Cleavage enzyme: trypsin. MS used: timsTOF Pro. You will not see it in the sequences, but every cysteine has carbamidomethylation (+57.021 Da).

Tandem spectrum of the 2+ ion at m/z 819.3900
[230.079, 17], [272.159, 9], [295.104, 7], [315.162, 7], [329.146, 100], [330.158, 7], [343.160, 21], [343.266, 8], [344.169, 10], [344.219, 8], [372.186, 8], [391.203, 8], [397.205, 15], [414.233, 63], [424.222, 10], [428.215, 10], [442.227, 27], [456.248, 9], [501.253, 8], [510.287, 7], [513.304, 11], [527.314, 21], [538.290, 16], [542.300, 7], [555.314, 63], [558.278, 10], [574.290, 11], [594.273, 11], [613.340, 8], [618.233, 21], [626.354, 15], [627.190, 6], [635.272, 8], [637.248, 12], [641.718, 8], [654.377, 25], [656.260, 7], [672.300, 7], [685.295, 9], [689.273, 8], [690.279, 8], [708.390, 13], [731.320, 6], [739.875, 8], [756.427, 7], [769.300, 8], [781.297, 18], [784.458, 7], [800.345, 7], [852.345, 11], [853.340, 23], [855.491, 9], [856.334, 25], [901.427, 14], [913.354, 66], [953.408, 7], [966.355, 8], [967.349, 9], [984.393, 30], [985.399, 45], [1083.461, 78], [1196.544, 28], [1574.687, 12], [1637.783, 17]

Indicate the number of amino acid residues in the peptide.
Its length is 15 residues.

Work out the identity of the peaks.
* 769.30 = y6
* 856.33 = y7
* 913.35 = y8
* 984.39 = y9
* 1083.46 = y10
* 1196.54 = y11
* 329.15 = b3
* 442.23 = b4
* 555.31 = b5
* 654.38 = b6
* 424.22 = b4-H2O
* 538.29 = b5-NH3
* 708.39 = b7-NH3
* 414.23 = a4
* 230.08 = int(ND)
* 343.16 = int(NDI)
* 456.25 = int(NDII)

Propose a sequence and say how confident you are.
VNDIIVAGSKDDDYN
Match probability: 99%
Alternatives: none close

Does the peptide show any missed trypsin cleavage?
1 in total, after K10.

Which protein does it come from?
T-complex protein 1 subunit epsilon (cct5, Q9UTM4), residues 532 to 546.